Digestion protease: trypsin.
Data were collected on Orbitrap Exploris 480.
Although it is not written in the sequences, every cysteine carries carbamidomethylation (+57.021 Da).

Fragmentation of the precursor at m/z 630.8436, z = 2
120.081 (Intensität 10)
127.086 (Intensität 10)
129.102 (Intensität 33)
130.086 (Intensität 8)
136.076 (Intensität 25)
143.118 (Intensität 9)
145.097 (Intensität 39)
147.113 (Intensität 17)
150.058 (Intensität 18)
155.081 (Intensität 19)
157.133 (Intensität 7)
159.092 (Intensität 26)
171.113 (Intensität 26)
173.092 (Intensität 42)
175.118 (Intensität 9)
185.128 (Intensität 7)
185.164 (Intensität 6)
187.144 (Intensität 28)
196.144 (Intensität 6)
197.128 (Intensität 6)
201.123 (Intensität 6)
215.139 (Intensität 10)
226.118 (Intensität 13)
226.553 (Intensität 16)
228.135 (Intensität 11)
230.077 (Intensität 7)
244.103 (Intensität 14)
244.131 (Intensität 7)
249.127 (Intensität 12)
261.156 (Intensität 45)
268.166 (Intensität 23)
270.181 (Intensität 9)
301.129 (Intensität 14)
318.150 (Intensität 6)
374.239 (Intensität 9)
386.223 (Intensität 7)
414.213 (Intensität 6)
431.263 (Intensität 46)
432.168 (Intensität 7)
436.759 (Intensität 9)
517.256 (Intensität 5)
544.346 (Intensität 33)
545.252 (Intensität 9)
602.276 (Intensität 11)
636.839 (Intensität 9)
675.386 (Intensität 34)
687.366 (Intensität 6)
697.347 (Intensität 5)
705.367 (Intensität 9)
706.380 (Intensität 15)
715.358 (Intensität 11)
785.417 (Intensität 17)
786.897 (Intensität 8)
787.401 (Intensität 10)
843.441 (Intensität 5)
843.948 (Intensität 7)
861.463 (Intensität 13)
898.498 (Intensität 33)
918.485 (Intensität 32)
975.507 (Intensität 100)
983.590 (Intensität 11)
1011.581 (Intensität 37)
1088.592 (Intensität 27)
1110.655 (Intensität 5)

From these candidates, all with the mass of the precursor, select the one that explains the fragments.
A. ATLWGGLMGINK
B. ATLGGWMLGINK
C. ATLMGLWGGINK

ATLGGWMLGINK, labeled B.

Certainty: 99%
Identified fragments: 129.102 (y1-H2O), 130.086 (y1-NH3), 143.118 (LG-CO internal), 145.097 (a2), 147.113 (y1), 155.081 (b2-H2O), 159.092 (imm(W)), 171.113 (LG internal), 173.092 (b2), 187.144 (TL-CO internal), 197.128 (TL-H2O internal), 215.139 (TL internal), 228.135 (IN internal), 244.131 (y2-NH3), 261.156 (y2), 268.166 (b3-H2O), 301.129 (GGW internal), 374.239 (y3), 414.213 (LGGW internal), 431.263 (y4), 432.168 (GGWM internal), 544.346 (y5), 675.386 (y6), 861.463 (y7), 918.485 (y8), 975.507 (y9), 1088.592 (y10)